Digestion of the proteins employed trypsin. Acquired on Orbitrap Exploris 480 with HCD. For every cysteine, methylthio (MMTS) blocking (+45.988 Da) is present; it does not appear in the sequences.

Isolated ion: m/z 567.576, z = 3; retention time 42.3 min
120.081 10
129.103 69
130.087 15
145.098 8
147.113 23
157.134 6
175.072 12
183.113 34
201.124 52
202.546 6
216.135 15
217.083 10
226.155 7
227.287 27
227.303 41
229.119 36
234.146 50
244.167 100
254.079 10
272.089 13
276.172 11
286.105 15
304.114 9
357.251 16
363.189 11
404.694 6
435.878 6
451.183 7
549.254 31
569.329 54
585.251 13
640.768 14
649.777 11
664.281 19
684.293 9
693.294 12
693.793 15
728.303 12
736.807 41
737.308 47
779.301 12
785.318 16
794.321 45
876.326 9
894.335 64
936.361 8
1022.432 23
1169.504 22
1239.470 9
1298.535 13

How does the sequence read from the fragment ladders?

In neutral form, the 3+ precursor at m/z 567.576 has a mass of 1699.706 Da.

The y ions, taken from the C-terminus, build up from water plus a proton (19.018):
y1 147.113: +128.095 = K
y2 234.146: +87.033 = S
y3 363.189: +129.043 = E
y(n) 549.254: +186.065 = a gap that could be W, or A + D, or E + G
y(n) 664.281: +115.027 = D
y(n) 779.301: +115.020 = D
y(n) 894.335: +115.034 = D
y(n) 1022.432: +128.097 = K
y(n) 1169.504: +147.072 = F
y(n) 1298.535: +129.031 = E
From: last y ion; to: whole peptide (MH+); difference: 402.18 = unidentified residues

Together the steps give <402.18>EFKDDD<186.065>ESK, with each open stretch written as its mass.

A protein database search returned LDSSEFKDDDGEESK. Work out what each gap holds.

- LDSS: calculated 402.175, observed 402.18
- GE: calculated 186.064, observed 186.065
Whole peptide: calculated 1699.706 Da, measured 1699.706.

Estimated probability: 0.99
Identified fragments:
129.103  y1-H2O
894.335  y8
201.124  a2
234.146  y2
737.308  y13^2 isotope
794.321  y14^2
736.807  y13^2
229.119  b2
549.254  y5
1022.432  y9
147.113  y1
1169.504  y10
664.281  y6
785.318  y14-H2O^2
693.793  y12^2 isotope
216.135  y2-H2O
286.105  SSE-H2O internal
130.087  y1-NH3
640.768  y11-H2O^2
1298.535  y11
585.251  y10^2
693.294  y12^2
175.072  SS internal
779.301  y7
649.777  y11^2
276.172  FK internal
363.189  y3
217.083  SE internal
120.081  imm(F)
304.114  SSE internal
684.293  y12-H2O^2
876.326  y8-H2O
451.183  SSEF internal